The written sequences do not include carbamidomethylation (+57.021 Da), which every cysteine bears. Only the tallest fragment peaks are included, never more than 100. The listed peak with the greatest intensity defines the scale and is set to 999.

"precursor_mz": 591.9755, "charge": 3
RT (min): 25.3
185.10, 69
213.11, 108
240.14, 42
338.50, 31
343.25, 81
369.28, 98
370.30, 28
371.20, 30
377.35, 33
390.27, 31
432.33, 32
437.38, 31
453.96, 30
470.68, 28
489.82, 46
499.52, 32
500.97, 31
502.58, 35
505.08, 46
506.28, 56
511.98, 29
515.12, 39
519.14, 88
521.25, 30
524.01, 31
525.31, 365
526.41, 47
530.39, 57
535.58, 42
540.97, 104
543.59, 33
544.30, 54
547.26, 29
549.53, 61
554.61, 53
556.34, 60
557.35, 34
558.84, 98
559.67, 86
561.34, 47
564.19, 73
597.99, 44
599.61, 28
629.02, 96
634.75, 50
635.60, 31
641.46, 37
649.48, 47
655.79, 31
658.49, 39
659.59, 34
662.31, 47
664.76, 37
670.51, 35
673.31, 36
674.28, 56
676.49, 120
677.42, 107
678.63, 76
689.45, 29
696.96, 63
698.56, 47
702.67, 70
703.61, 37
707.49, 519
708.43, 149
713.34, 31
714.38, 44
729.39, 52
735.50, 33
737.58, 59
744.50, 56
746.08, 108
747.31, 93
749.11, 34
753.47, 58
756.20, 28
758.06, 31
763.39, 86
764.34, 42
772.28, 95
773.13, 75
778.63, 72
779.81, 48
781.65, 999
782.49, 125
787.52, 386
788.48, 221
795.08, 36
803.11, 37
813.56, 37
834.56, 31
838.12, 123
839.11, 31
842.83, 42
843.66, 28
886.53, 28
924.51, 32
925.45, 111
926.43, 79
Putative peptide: VLASGKPAESSAVAETEK 0.90
Mods: none
Molecular formula: C75H128N20O29
Precursor error: -6.2 ppm
Share of listed intensity explained: 37%
Protein: NADH dehydrogenase [ubiquinone] 1 alpha subcomplex subunit 7 (NDUFA7, A0A8W4F7N8)
Residues: 75-92
Species: Sus scrofa
Residues whose order the peaks leave open: G5-K6, P7-A8, E9-A12, V13-A14, E15-K18
Fragment assignments: 213.11 [b(2)] | 343.25 [a(4)] | 371.20 [b(4)] | 506.28 [y(4)] | 525.31 [y(10)++] | 540.97 [b(12)-H2O++] | 556.34 [b(6)] | 676.49 [y(6)] | 707.49 [b(8)-NH3] | 708.43 [b(8)-NH3 iso1] | 746.08 [y(15)++] | 781.65 [y(16)++] | 838.12 [y(17)++]

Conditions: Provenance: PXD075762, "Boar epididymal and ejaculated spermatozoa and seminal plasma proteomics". Taxonomy: Sus scrofa domesticus. Sample conditions: strain: Pietrain; material: ejaculated spermatozoa; health: mature fertile; fraction: gel band 18; extract: SDS extraction, SDS-PAGE in-gel tryptic digest. The protease used was trypsin. Fragmentation: CID; instrument: LTQ Orbitrap Velos. Fragment masses are of low resolution, good to about 0.5 m/z.